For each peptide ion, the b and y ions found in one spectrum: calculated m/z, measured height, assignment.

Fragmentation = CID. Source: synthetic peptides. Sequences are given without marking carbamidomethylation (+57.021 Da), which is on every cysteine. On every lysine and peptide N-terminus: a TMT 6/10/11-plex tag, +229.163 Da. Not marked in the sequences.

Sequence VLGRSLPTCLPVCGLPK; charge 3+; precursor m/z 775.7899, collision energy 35
328.226	2	b4++
329.239	5	b1
371.742	2	b5++
376.276	11	y1
402.236	1	y5++
428.284	3	b6++
442.323	2	b2
473.328	100	y2
499.344	5	b3
500.297	7	y7++
527.335	7	b8++
556.839	2	y8++
586.413	6	y3
607.350	51	b9++
643.434	22	y4
655.445	2	b4
663.892	42	b10++
712.418	19	b11++
735.904	4	y11++
742.477	5	b5
761.952	16	b12++
803.465	26	y5
841.968	12	b13++
855.561	9	b6
870.479	41	b14++
902.533	8	y6
914.013	4	y14++
927.021	30	b15++
942.523	5	y15++
975.547	3	b16++
999.586	64	y7
1053.662	3	b8
1112.670	3	y8
1213.693	4	b9
1326.776	20	b10
1470.801	2	y11
1522.898	3	b12
1853.034	2	b15

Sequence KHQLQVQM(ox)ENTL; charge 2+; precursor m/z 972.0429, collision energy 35
587.428	40	b1
596.882	30	b6++
660.911	90	b7++
724.487	30	b2
734.429	40	b8++
798.950	70	b9++
852.546	80	b3
855.972	100	b10++
906.496	60	b11++
1093.688	60	b5
1192.757	70	b6
1320.815	30	b7
1356.658	20	y11

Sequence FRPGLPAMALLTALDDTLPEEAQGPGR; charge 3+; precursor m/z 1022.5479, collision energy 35
386.215	8	y4
470.728	1	y9++
533.340	1	b2
550.318	4	b8++
585.310	9	y6
642.378	21	b10++
698.920	25	b11++
749.444	26	b12++
784.963	29	b13++
800.498	3	b5
841.505	28	b14++
899.018	57	b15++
940.448	7	y9
956.532	53	b16++
968.588	3	b7
1007.056	34	b17++
1049.528	11	y20++
1063.598	100	b18++
1112.124	1	b19++
1170.666	5	b9
1176.645	7	b20++
1241.167	13	b21++
1269.607	1	y12
1276.685	8	b22++
1283.750	4	b10
1369.225	3	b24++
1396.834	5	b11
1497.881	3	b12
1568.755	3	y15